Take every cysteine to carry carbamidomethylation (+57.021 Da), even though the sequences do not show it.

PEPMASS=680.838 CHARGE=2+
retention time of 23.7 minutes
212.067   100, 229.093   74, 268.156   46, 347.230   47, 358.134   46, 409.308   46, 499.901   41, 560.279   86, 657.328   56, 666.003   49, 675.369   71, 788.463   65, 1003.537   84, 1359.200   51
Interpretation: NNESQLDNVSIK
P(correct): 0.90
Mods: none
Calculated monoisotopic mass: 1359.6630 Da
Intensity explained: 56%
Bond coverage: 5 of 11
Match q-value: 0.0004
Observed mass: 1359.661 Da
Explained peaks: b2-17 = 212.067; b2 = 229.093; y3 = 347.230; b3 = 358.134; y6 = 675.369; y7 = 788.463; y9 = 1003.537

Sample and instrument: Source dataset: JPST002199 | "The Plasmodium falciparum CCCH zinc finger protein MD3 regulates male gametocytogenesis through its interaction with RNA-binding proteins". Conditions of this sample: organism: Plasmodium falciparum. The protease here was trypsin. Fragmentation mode: HCD.